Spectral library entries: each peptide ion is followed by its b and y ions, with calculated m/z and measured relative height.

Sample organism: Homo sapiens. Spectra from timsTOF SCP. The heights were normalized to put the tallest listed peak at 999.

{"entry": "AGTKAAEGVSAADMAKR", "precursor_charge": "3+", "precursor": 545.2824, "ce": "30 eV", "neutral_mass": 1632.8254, "mzs": [849.425, 785.415, 762.393, 753.391, 691.356, 686.347, 638.819, 629.325, 620.318, 505.292, 500.283, 474.750, 472.246, 436.727, 429.246, 425.216, 393.211, 381.700, 374.251, 358.208, 346.181, 303.214], "intensities": [426, 393, 549, 679, 459, 483, 590, 418, 418, 516, 876, 540, 147, 999, 778, 655, 573, 720, 393, 737, 213, 393], "ion": ["y8", "b9", "y7", "y15^2+", "y6", "b8", "y13^2+", "b7", "y5", "y4", "b6", "y9^2+", "b11^2+", "b10^2+", "b5", "y8^2+", "b9^2+", "y7^2+", "y3", "b4", "y6^2+", "y2"]}

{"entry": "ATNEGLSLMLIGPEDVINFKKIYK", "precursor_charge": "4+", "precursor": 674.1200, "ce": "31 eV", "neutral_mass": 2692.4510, "mzs": [917.440, 889.017, 832.475, 786.399, 775.932, 747.422, 679.450, 673.315, 634.374, 586.283, 423.260, 310.176], "intensities": [260, 375, 728, 104, 801, 999, 770, 104, 687, 343, 635, 395], "ion": ["b9", "y15^2+", "y14^2+", "b8", "y13^2+", "y12^2+", "y5", "b7", "y10^2+", "b6", "y3", "y2"]}

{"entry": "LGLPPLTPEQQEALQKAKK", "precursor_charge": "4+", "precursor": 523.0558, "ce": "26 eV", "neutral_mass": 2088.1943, "mzs": [1043.621, 786.520, 749.915, 699.391, 692.434, 591.386, 478.302, 474.340, 393.763, 381.250, 275.208], "intensities": [83, 272, 999, 416, 318, 409, 734, 553, 590, 484, 371], "ion": ["y9", "y7", "y13^2+", "y12^2+", "b7", "b6", "b5", "y4", "y7^2+", "b4", "y2"]}

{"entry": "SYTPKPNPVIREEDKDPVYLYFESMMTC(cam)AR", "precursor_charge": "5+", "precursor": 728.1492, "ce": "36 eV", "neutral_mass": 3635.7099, "mzs": [985.390, 935.471, 856.347, 769.315, 756.396, 674.351, 638.275, 627.354, 566.733, 507.234, 443.227, 406.187, 352.150, 319.641, 251.103], "intensities": [679, 679, 533, 546, 906, 519, 533, 306, 480, 626, 480, 573, 799, 946, 999], "ion": ["y8", "b16^2+", "y7", "y6", "b13^2+", "b6", "y5", "b11^2+", "y9^2+", "y4", "b8^2+", "y3", "b3", "y5^2+", "b2"]}

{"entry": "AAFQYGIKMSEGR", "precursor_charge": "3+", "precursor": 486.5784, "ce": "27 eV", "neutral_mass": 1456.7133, "mzs": [1040.519, 877.456, 820.435, 707.350, 693.845, 658.327, 584.793, 581.272, 579.255, 520.763, 448.215, 440.240, 439.232, 410.721, 361.183, 290.150, 232.140], "intensities": [370, 327, 155, 310, 861, 810, 448, 405, 474, 999, 913, 629, 465, 732, 672, 233, 801], "ion": ["y9", "y8", "y7", "y6", "y12^2+", "y11^2+", "y10^2+", "b5", "y5", "y9^2+", "y4", "b8^2+", "y8^2+", "y7^2+", "y3", "b3", "y2"]}

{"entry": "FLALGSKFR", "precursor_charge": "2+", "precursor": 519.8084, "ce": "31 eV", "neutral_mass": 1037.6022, "mzs": [891.541, 778.457, 717.429, 707.420, 594.336, 537.314, 450.282, 445.281, 332.197, 322.187, 261.160], "intensities": [237, 999, 251, 829, 985, 372, 654, 296, 632, 538, 394], "ion": ["y8", "y7", "b7", "y6", "y5", "y4", "y3", "b4", "b3", "y2", "b2"]}

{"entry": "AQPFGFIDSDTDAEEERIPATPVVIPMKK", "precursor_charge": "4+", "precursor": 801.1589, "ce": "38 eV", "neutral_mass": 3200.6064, "mzs": [1221.115, 1012.622, 963.457, 954.535, 919.016, 911.575, 814.522, 761.398, 715.453, 648.314, 616.385, 590.860, 503.301, 456.291, 444.224, 297.156, 275.208], "intensities": [609, 320, 759, 549, 529, 200, 470, 110, 240, 210, 539, 829, 729, 999, 410, 549, 649], "ion": ["y22^2+", "y9", "b9", "y17^2+", "y16^2+", "y8", "y7", "b7", "y6", "b6", "y5", "y11^2+", "y4", "y8^2+", "b4", "b3", "y2"]}

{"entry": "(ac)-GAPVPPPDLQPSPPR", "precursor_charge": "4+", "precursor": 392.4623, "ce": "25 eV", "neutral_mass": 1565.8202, "mzs": [561.303, 553.309, 552.296, 341.188, 272.172], "intensities": [581, 724, 469, 999, 612], "ion": ["b6", "y5", "y10^2+", "y6^2+", "y2"]}

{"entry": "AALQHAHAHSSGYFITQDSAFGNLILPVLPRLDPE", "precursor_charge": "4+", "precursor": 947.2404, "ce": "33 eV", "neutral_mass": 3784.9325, "mzs": [1035.583, 800.416, 796.392, 726.378, 666.316, 574.837, 518.295], "intensities": [776, 500, 999, 473, 880, 736, 920], "ion": ["y9", "b8", "b15^2+", "y6", "b13^2+", "y10^2+", "y9^2+"]}

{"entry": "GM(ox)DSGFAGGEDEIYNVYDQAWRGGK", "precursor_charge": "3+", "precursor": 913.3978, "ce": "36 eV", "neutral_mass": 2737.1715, "mzs": [1282.489, 1267.565, 1210.051, 1169.405, 1166.535, 1138.024, 1080.522, 1064.490, 1028.972, 1000.461, 971.950, 925.336, 917.459, 907.429, 802.432, 796.293, 785.394, 739.272, 728.852, 682.250, 674.373, 647.320, 611.213, 603.336, 590.299, 540.765, 464.145, 417.257, 407.123, 401.720, 320.091, 261.156], "intensities": [165, 352, 309, 65, 251, 352, 367, 144, 402, 280, 237, 79, 453, 467, 273, 532, 510, 654, 639, 467, 230, 381, 402, 65, 359, 481, 309, 417, 999, 424, 359, 395], "ion": ["b13", "y23^2+", "y22^2+", "b12", "y21^2+", "y20^2+", "y9", "y19^2+", "y18^2+", "y17^2+", "y16^2+", "b10", "y8", "y15^2+", "y7", "b9", "y13^2+", "b8", "y12^2+", "b7", "y6", "y11^2+", "b6", "y5", "y10^2+", "y9^2+", "b5", "y4", "b4", "y7^2+", "b3", "y3"]}

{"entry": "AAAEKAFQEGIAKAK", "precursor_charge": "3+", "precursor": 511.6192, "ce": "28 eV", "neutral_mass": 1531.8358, "mzs": [1062.594, 844.489, 817.420, 716.430, 695.888, 689.362, 660.370, 658.354, 587.388, 542.293, 471.256, 417.282, 346.245, 265.687, 218.150], "intensities": [315, 739, 478, 543, 597, 119, 652, 640, 467, 456, 217, 510, 576, 999, 597], "ion": ["y10", "y8", "b8", "y7", "y13^2+", "b7", "y12^2+", "b13^2+", "y6", "b6", "b5", "y4", "y3", "y5^2+", "y2"]}